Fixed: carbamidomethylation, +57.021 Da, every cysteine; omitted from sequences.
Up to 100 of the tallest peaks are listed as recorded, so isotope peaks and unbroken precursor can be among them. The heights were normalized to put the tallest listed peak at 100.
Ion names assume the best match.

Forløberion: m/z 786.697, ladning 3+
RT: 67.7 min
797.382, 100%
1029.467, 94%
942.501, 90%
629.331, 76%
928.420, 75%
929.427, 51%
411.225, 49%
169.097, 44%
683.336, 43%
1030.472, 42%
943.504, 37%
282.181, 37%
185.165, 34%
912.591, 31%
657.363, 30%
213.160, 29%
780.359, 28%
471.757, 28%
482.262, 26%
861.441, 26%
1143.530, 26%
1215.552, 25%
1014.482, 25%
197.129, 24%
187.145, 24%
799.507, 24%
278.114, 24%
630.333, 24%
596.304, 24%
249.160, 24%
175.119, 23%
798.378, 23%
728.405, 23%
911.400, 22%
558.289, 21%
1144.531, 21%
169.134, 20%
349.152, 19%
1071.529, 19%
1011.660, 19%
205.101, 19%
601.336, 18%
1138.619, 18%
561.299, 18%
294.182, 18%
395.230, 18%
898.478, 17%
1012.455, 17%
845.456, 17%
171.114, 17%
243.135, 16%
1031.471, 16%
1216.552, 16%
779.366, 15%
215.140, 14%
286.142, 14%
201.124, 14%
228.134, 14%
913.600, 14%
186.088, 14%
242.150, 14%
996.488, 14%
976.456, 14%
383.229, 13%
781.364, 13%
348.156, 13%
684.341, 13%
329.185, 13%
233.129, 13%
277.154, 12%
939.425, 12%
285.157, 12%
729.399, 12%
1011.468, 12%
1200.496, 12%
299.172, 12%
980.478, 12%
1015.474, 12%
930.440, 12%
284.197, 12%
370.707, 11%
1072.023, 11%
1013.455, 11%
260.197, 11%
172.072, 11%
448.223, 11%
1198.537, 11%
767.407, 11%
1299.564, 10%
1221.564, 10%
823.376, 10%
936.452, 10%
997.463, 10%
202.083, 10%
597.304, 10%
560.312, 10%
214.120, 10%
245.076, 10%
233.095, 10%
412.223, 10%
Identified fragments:
mz,ion
294.182,y2+ +FK
395.230,y3+ +T
482.262,y4+ +S
596.304,y5+ +N
683.336,y6+ +S
797.382,y7+ +N
928.420,y8+ +M
1029.467,y9+ +T
1215.552,y10+ +W
169.097,b2+ +PA
282.181,b3+ +L
411.225,b4+ +E
558.289,b5+ +F
629.331,b6+ +A
728.405,b7+ +V
1014.482,b10+ +NGD
1143.530,b11+ +E
277.154,y2-NH3+
779.366,y7-H2O+
780.359,y7-NH3+
911.400,y8-NH3+
996.488,b10-H2O+
997.463,b10-NH3+
383.229,a4+
601.336,a6+
171.114,int. AV
172.072,int. NG
202.083,int. NS
205.101,int. TM-CO
214.120,int. VN
215.140,int. LE-CO
233.095,int. TM
243.135,int. LE
245.076,int. DE
285.157,int. AVN
348.156,int. EFA
597.304,y5+ isotope
630.333,b6+ isotope
684.341,y6+ isotope
781.364,y7-NH3+ isotope
798.378,y7+ isotope
929.427,y8+ isotope
1030.472,y9+ isotope
1031.471,y9+ 2nd isotope
1144.531,b11+ isotope
1216.552,y10+ isotope
Shortlist: {"PALEFAVNGDEWTMNSNSTFK": "very high"}
PTMs: none
Chemical formula: C104H152N26O35S
Theoretical neutral mass: 2357.0634 Da
Matched intensity: 56%
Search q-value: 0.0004
Precursor neutral mass: 2357.069 Da
Order not fixed by the main ion series: P1-A2, N8-D10, F20-K21

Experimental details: The protein sample was treated with trypsin for digestion. The spectra were recorded with HCD fragmentation.